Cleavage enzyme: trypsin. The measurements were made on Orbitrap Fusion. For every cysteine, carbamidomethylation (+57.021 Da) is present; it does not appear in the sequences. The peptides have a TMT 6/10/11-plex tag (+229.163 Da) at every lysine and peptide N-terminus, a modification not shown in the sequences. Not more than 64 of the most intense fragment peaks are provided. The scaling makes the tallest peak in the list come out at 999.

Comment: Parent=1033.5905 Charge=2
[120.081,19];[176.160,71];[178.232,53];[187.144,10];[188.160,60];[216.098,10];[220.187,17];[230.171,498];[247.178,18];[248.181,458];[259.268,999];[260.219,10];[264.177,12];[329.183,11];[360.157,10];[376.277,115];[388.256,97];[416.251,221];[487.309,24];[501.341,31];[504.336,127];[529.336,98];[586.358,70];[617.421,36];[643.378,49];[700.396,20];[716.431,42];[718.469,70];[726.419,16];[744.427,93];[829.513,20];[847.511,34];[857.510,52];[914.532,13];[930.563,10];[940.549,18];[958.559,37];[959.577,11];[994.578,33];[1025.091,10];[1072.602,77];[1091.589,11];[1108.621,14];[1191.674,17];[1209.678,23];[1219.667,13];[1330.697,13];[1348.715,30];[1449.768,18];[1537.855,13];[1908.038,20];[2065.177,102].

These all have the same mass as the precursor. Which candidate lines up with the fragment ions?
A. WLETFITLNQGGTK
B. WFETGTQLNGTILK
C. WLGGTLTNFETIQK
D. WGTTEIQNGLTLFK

Candidate C, WLGGTLTNFETIQK. Matching the b and y ions to the spectrum gives 4 for A, 2 for B, 20 for C and 2 for D.

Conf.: confident, 99%
Fragment annotation: y(1) 376.28; y(2) 504.34; y(3) 617.42; y(4) 718.47; y(5) 847.51; y(6) 994.58; y(7) 1108.62; y(8) 1209.68; y(12) 1537.86; b(1) 416.25; b(2) 529.34; b(3) 586.36; b(4) 643.38; b(5) 744.43; b(6) 857.51; b(7) 958.56; b(8) 1072.60; b(9) 1219.67; b(10) 1348.72; b(11) 1449.77; y(2)-17 487.31; y(7)-17 1091.59; b(5)-18 726.42; b(7)-18 940.55; b(10)-18 1330.70; a(1) 388.26; a(2) 501.34; a(5) 716.43; a(6) 829.51; a(7) 930.56; a(9) 1191.67; GGT internal 216.10; LTN internal 329.18; imm. F 120.08; whole tag 230.17